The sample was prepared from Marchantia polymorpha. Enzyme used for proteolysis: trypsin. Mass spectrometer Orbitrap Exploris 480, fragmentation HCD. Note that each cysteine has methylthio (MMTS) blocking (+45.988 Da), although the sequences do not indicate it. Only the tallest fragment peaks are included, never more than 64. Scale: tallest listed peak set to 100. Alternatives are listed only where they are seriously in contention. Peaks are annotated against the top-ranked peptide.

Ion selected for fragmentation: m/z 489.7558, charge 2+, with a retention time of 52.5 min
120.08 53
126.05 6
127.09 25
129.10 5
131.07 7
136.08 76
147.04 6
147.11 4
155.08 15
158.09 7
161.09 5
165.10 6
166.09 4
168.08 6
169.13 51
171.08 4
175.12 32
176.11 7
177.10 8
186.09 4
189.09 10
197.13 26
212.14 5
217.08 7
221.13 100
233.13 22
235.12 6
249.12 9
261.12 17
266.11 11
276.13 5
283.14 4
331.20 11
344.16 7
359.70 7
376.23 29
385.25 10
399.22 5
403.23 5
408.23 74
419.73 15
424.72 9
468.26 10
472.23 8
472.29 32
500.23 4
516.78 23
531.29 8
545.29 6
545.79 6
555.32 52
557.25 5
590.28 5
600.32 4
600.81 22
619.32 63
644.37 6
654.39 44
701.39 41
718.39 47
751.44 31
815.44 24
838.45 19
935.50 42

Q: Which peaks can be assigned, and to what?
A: 175.12 [y(1) +R], 385.25 [y(3) +PL], 472.29 [y(4) +S], 619.32 [y(5) +M[+15.9949]], 718.39 [y(6) +V], 359.70 [y(6)++], 815.44 [y(7) +P], 408.23 [y(7)++], 261.12 [b(2) +YP], 158.09 [y(1)-NH3], 555.32 [y(5)-CH4SO], 654.39 [y(6)-CH4SO], 751.44 [y(7)-CH4SO], 376.23 [y(7)-CH4SO++], 399.22 [y(7)-H2O++], 233.13 [a(2)], 344.16 [int(PVM[+15.9949])], 136.08 [imm Y]

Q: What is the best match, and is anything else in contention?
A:
1) YPVM[+15.9949]SPLR	99%
Probable second peptide in the scan: TFQGPPHGIQVER (3+), giving 249.12 [b(2)], 403.23 [y(3)], 531.29 [y(4)], 644.37 [y(5)], 701.39 [y(6)], 838.45 [y(7)], 935.50 [y(8)]